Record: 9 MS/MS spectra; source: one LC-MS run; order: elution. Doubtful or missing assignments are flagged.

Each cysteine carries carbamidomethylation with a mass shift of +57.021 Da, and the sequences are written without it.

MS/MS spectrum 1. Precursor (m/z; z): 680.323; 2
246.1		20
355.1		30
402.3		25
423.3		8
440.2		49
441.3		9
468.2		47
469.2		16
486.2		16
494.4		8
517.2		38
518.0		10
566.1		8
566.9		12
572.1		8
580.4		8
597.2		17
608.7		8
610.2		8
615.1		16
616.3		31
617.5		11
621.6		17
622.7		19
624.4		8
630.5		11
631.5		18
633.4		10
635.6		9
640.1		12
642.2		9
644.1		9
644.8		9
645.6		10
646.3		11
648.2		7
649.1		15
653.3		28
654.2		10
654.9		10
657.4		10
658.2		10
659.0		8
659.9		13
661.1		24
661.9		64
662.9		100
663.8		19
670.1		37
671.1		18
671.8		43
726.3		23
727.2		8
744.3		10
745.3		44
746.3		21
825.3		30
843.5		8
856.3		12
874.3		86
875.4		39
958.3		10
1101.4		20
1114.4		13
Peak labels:
246.1,y_2
402.3,y_4
517.2,y_5
616.3,y_6
745.3,y_7
874.3,y_8
494.4,y_9^2
1101.4,y_10
486.2,b_4
615.1,b_5
744.3,b_6
958.3,b_8
1114.4,b_10
856.3,y_8-H2O
355.1,b_3-H2O
468.2,b_4-H2O
597.2,b_5-H2O
726.3,b_6-H2O
825.3,b_7-H2O
746.3,y_7 13C
875.4,y_8 13C
Candidate: EENIEEVN[Deamidated]GVAR [high, 99%]
Modified residues: deamidation on N8
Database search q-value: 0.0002

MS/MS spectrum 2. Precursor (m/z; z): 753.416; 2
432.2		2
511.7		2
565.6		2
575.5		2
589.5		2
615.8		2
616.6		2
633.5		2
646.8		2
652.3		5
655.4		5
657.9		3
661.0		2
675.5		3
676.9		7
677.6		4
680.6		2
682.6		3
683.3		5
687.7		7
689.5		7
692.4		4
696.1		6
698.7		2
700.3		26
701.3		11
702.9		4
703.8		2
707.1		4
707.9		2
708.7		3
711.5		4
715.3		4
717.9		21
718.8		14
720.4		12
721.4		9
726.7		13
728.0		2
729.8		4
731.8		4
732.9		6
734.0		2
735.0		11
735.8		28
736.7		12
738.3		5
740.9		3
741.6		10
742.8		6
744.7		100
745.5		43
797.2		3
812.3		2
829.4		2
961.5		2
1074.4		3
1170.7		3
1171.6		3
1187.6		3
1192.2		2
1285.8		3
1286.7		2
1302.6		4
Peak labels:
432.2,y_4
692.4,y_6
829.4,y_7
961.5,b_8
1187.6,b_10
1302.6,b_11
1170.7,b_10-NH3
744.7,precursor-H2O^2
1171.6,b_10-NH3 13C
Candidate: QLVQHAHFLIN[Deamidated]GK [medium, 70%]

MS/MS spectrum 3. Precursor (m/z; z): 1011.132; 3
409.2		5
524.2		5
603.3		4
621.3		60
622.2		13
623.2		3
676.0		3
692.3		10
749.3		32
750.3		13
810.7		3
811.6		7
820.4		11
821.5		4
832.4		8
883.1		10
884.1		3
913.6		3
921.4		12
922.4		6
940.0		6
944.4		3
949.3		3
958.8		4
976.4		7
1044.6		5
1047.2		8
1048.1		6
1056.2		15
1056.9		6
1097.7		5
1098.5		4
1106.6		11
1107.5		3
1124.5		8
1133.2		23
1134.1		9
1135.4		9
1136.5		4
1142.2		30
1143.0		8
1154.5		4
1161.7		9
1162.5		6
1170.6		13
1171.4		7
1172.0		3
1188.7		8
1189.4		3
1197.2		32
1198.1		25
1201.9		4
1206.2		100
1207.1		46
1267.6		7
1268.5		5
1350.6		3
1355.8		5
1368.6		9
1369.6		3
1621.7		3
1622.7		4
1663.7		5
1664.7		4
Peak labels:
409.2,y_3
524.2,y_4
621.3,y_5
692.3,y_6
749.3,y_7
820.4,y_8
921.4,y_9
1135.4,y_11
1663.7,y_17
832.4,y_17^2
883.1,y_18^2
1044.6,y_21^2
944.4,b_8
1154.5,b_10
1267.6,b_11
1368.6,b_12
913.6,b_17^2
1056.2,b_20^2
1106.6,b_21^2
1142.2,b_22^2
1170.6,b_23^2
1206.2,b_24^2
1355.8,b_27^2
603.3,y_5-H2O
1189.4,y_12-NH3
1133.2,b_22-H2O^2
1161.7,b_23-H2O^2
1197.2,b_24-H2O^2
622.2,y_5 13C
750.3,y_7 13C
821.5,y_8 13C
922.4,y_9 13C
1268.5,b_11 13C
1369.6,b_12 13C
1664.7,y_17 13C
Candidate: EMAHDDNMPILTPTSTAADVTAGAPN[Deamidated]SFR [fairly high, 95%]
Modified residues: deamidation on N26
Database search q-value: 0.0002

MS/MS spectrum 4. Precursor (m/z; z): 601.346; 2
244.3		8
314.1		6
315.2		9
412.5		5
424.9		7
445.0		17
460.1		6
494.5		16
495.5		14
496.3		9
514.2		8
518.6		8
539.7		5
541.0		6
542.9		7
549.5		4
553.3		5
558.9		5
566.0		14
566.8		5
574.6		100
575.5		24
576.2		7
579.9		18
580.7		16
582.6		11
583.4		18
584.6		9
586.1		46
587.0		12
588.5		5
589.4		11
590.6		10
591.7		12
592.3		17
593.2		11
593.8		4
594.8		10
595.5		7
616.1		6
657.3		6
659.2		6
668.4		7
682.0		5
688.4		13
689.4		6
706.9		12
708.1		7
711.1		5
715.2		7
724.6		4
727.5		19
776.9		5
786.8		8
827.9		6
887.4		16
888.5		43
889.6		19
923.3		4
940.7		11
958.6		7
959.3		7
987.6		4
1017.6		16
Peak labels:
244.3,y_2
315.2,y_3
688.4,y_6
1017.6,y_9
514.2,b_5
887.4,b_8
958.6,b_9
592.3,precursor-H2O^2
689.4,y_6 13C
Candidate: IADN[Deamidated]VFILAPK [low, 50%]

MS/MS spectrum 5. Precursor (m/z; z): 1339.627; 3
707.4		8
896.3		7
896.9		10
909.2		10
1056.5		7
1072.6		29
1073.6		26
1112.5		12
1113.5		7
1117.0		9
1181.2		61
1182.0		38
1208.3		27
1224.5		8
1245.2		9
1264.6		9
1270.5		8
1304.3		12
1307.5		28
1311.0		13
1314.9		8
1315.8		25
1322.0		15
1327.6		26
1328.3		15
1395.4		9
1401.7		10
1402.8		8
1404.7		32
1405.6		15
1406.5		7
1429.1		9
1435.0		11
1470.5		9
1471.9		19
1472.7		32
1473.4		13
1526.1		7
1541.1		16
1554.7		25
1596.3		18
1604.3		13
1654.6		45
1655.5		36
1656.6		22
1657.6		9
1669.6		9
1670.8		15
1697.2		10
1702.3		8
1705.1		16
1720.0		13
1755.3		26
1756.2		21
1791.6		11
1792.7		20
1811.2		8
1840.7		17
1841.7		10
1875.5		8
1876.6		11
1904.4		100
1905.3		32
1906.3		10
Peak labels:
1307.5,y_11
1470.5,y_12
1654.6,y_14
1112.5,y_19^2
1181.2,y_20^2
1669.6,y_28^2
1705.1,y_29^2
1840.7,y_32^2
1904.4,y_34^2
1315.8,y_35^3
1792.7,b_17
896.9,b_17^2
1117.0,b_21^2
1404.7,b_26^2
1554.7,b_28^2
1720.0,b_31^2
1056.5,a_11
707.4,y_6 or b_20^3
1755.3,y_30^2 or b_32^2
1655.5,y_14 13C
Candidate: AHGAGLTAEEFEEQ[Deamidated]IAHPETLEPSYVWNSNEALCSK at M+1 [fairly high, 85%]; else AHGAGLTAEEFEEQIAHPETLEPSYVWNSNEALCSK at M+2 [very low, 5%]
Modified residues: deamidation on Q14

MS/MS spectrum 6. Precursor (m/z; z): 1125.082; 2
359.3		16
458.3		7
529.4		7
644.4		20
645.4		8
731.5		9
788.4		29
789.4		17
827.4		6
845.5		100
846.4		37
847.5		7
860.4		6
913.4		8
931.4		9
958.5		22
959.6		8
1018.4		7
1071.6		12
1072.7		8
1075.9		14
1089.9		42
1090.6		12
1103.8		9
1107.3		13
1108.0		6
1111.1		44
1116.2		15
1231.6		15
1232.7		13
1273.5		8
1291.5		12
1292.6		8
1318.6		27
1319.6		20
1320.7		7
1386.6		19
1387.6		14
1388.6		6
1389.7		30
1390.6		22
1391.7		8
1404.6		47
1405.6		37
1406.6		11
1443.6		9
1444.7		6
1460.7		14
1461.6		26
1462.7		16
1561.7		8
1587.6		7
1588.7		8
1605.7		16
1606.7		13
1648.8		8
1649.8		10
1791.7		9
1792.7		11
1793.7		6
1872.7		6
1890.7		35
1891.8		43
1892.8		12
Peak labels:
359.3,y_3
458.3,y_4
529.4,y_5
644.4,y_6
731.5,y_7
788.4,y_8
845.5,y_9
958.5,y_10
1071.6,y_11
1231.6,y_12
1318.6,y_13
1389.7,y_14
1460.7,y_15
1561.7,y_16
1648.8,y_17
860.4,b_9
931.4,b_10
1018.4,b_11
1291.5,b_13
1404.6,b_14
1461.6,b_15
1605.7,b_17
1791.7,b_19
1890.7,b_20
827.4,y_9-H2O
913.4,b_10-H2O
1273.5,b_13-H2O
1386.6,b_14-H2O
1443.6,b_15-H2O
1587.6,b_17-H2O
1116.2,precursor-H2O^2
645.4,y_6 13C
846.4,y_9 13C
959.6,y_10 13C
1072.7,y_11 13C
1232.7,y_12 13C
1292.6,b_13 13C
1319.6,y_13 13C
1387.6,b_14-H2O 13C
1390.6,y_14 13C
1405.6,b_14 13C
1462.7,b_15 13C
1606.7,b_17 13C
1649.8,y_17 13C
1792.7,b_19 13C
1891.8,b_20 13C
Candidate: GIAMEVSTAASCLIGGSN[Deamidated]AVIVK [high, 98%]
Modified residues: deamidation on N18
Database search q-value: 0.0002

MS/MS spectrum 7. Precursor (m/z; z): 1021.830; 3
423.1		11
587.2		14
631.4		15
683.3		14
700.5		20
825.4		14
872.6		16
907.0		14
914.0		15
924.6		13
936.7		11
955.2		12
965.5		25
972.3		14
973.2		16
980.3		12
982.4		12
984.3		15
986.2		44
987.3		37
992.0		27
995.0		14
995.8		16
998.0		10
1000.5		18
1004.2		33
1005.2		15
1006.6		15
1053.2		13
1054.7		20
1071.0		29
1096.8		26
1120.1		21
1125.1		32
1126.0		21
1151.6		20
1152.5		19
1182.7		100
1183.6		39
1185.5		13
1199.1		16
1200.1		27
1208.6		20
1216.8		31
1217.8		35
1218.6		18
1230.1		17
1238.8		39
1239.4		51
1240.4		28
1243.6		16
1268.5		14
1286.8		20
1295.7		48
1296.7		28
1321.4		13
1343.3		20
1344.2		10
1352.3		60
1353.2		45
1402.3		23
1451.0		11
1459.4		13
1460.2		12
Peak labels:
423.1,y_3
825.4,y_7
924.6,y_8
1004.2,y_19^2
1053.2,y_20^2
1096.8,y_21^2
1125.1,y_22^2
1182.7,y_23^2
1239.4,y_24^2
1295.7,y_25^2
1352.3,y_26^2
587.2,b_5
700.5,b_6
872.6,b_8
914.0,b_18^2
1071.0,b_21^2
1120.1,b_22^2
1185.5,b_23^2
1243.6,b_24^2
1321.4,b_26^2
1459.4,b_28^2
683.3,b_6-NH3
Candidate: M[Oxidation]NVLLLN[Deamidated]GSPHPSGAGYTALEVMDGVFEK [fairly high, 85%]
Modified residues: oxidation on M1 and deamidation on N7
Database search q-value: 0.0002

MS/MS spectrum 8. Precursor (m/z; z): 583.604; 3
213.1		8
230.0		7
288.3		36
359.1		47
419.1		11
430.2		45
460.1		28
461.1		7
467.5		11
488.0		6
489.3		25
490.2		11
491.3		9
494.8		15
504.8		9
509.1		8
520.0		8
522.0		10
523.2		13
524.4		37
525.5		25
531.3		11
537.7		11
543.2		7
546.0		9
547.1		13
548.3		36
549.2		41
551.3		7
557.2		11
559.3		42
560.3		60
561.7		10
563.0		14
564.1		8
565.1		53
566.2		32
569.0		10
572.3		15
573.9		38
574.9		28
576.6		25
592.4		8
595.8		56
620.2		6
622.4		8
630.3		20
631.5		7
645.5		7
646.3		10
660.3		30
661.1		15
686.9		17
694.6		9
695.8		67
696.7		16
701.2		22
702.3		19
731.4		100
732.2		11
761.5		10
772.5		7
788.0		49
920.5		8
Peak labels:
288.3,y_2
359.1,y_3
430.2,y_4
559.3,y_5
630.3,y_6
524.4,y_10^2
645.5,y_12^2
230.0,b_2
460.1,b_4
467.5,b_8^2
560.3,b_10^2
595.8,b_11^2
660.3,b_12^2
695.8,b_13^2
731.4,b_14^2
788.0,b_15^2
213.1,b_2-NH3
551.3,b_10-H2O^2
461.1,b_4 13C
631.5,y_6 13C
Candidate: DNMVQ[Deamidated]IACDAAEAAIR [medium, 65%]; else DN[Deamidated]MVQIACDAAEAAIR [very low, 25%]

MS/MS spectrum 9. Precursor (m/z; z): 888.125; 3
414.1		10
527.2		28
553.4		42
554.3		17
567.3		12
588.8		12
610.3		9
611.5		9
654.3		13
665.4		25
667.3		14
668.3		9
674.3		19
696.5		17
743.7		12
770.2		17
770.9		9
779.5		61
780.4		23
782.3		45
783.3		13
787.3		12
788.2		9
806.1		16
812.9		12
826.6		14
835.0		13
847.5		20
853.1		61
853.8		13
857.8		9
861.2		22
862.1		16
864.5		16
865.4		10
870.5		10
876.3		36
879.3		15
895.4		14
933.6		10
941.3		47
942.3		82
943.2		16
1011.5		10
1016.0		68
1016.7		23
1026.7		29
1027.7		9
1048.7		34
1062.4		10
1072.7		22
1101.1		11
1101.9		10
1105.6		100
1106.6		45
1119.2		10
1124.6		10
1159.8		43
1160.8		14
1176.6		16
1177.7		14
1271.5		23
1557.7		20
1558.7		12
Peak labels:
554.3,y_4
667.3,y_5
782.3,y_6
895.4,y_7
1105.6,y_9
553.4,y_9^2
1176.6,y_10
588.8,y_10^2
696.5,y_12^2
826.6,y_14^2
1048.7,y_18^2
567.3,b_5
654.3,b_6
1011.5,b_9
1124.6,b_10
1271.5,b_11
1557.7,b_14
779.5,b_14^2
941.3,b_17^2
864.5,b_8-H2O
783.3,y_6 13C
1106.6,y_9 13C
1177.7,y_10 13C
1558.7,b_14 13C
Candidate: DLPQLSN[Deamidated]LELFSQAPLIDLDTYR [fairly high, 95%]
Modified residues: deamidation on N7
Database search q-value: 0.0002

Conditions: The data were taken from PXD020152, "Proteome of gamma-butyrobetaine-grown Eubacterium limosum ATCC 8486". The sample was taken from Eubacterium limosum. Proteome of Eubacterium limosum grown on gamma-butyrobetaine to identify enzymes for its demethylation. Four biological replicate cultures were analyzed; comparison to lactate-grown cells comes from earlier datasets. Recorded for this sample: strain: ATCC 8486; genome: CP019962.1; material: cells; treatment: gamma-butyrobetaine as growth substrate; dose: 50 mM; medium: defined anaerobic low salt medium. Proteins were subjected to digestion with trypsin. Which instrument? Orbitrap Fusion. Fragment masses are of low resolution, good to about 0.5 m/z.